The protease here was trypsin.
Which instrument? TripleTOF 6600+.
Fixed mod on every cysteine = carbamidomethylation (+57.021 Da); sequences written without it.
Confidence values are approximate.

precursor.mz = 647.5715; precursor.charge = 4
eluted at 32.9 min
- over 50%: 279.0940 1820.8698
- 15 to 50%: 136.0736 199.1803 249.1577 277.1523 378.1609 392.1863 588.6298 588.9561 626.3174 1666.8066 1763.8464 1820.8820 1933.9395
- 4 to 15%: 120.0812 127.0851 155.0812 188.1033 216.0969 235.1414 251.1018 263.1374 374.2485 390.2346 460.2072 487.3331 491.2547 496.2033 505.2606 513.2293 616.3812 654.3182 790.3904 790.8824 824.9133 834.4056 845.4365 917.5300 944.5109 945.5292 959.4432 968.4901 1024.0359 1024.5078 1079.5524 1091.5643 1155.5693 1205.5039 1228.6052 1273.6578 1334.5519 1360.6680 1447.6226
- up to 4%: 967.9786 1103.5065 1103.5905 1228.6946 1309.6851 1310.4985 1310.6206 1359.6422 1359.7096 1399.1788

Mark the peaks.
374.2485: y3 +AKR, 487.3331: y4 +L, 616.3812: y5 +E, 845.4365: y7 +ND, 944.5109: y8 +V, 1091.5643: y9 +F, 1359.7096: y11 +MH, 790.3904: y13^2 +GY, 1666.8066: y14 +S, 1763.8464: y15 +P, 588.6298: y15^3, 1820.8698: y16 +G, 1933.9395: y17 +L, 1024.0359: y18^2 +L, 279.0940: b2 +YD, 378.1609: b3 +V, 654.3182: b5 +YL, 1228.6052: b11, 1359.6422: b12 +M, 824.9133: y14-H2O^2, 251.1018: a2, 626.3174: a5, 127.0851: internal GP-CO, 155.0812: internal GP, 235.1414: internal VY-CO, 249.1577: internal YL-CO, 263.1374: internal VY, 277.1523: internal YL, 390.2346: internal YLL, 120.0812: imm F, 136.0736: imm Y

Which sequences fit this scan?
  YDVYLLGPSGYMHFVNDELAKR, confident, 99%